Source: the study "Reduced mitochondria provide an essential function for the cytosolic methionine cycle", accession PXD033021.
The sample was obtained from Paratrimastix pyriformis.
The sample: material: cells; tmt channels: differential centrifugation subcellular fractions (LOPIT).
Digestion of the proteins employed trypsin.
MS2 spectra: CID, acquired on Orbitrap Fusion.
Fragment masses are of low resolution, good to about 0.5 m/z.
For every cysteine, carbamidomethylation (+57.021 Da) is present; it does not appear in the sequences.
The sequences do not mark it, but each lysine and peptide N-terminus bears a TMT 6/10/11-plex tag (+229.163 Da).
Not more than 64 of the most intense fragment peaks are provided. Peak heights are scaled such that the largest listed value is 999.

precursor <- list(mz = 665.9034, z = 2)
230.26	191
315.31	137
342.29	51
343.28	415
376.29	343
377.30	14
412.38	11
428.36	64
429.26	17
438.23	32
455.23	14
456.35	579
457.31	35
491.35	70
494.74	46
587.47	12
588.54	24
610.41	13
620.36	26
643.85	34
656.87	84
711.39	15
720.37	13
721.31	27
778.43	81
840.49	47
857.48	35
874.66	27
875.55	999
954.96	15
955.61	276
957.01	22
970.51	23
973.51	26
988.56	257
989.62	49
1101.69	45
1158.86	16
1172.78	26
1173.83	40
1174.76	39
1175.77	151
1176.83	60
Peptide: ILPGTEDK
Confidence: 99%
Theoretical neutral mass: 1329.7910 Da | Error: +1.0 ppm | Bond coverage: 7 of 7 | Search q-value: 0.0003 | Protein match: Glutamine synthetase (PAPYR_6825, A0ABQ8UJ02) | Protein positions: 322-329 | Taxon: Paratrimastix pyriformis | Neutral mass: 1329.792 Da | Order not shown by the fragments: none
Explained peaks: a1 at 315.31; b1 at 343.28; y1 at 376.29; y1 13C at 377.30; a2 at 428.36; b2 at 456.35; b2 13C at 457.31; y2 at 491.35; y7^2 at 494.74; b4 at 610.41; y3 at 620.36; parent-H2O^2 at 656.87; b5 at 711.39; y4 at 721.31; y5 at 778.43; b6 at 840.49; y6-H2O at 857.48; y6 at 875.55; b7 at 955.61; y7-H2O at 970.51; y7 at 988.56; y7 13C at 989.62